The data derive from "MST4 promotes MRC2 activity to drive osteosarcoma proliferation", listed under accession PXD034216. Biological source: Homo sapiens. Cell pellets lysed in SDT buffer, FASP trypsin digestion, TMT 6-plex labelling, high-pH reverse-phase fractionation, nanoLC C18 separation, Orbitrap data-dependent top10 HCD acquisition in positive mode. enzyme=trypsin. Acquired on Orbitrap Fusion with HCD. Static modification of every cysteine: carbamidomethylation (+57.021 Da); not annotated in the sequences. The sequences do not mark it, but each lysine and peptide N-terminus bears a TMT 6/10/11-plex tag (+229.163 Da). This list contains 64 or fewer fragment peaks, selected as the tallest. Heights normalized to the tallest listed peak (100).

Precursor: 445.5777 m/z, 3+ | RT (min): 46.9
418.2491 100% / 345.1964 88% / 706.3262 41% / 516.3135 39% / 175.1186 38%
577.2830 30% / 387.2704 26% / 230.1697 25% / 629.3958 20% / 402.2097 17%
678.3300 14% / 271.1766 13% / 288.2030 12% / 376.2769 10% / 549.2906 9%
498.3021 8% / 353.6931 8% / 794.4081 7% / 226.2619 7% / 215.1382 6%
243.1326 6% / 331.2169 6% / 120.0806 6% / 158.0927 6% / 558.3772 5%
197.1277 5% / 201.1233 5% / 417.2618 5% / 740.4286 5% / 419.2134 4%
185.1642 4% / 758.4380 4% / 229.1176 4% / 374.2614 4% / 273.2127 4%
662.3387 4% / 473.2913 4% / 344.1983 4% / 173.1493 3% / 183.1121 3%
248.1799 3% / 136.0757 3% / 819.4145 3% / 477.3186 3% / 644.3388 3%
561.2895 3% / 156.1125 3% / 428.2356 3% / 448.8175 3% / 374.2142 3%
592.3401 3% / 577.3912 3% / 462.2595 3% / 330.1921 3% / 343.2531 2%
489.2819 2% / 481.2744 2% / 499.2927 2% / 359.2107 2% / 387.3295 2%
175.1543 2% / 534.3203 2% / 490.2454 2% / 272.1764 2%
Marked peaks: y1-NH3 158.0927 | y1 175.1186 | int(EV-CO) 201.1233 | int(EL-CO) 215.1382 | int(EV) 229.1176 | whole tag 230.1697 | int(EL) 243.1326 | y2-NH3 271.1766 | y2 288.2030 | b1 331.2169 | y3 387.2704 | a2 418.2491 | b2-H2O 428.2356 | y4-H2O 498.3021 | y4 516.3135 | a3 549.2906 | b3 577.2830 | y5 629.3958 | a4 678.3300 | b4 706.3262 | y6-H2O 740.4286 | y6 758.4380 | b5 819.4145
Match: TDMELEVLR (prob. 0.99)
PTMs: only the fixed ones
Chemical formula: C54[13C]4H100N13[15N]O19S
Share of listed intensity explained: 63%
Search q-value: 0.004
Protein match: Xaa-Pro dipeptidase (PEPD, P12955)
Residues the ladder does not order: D2-M3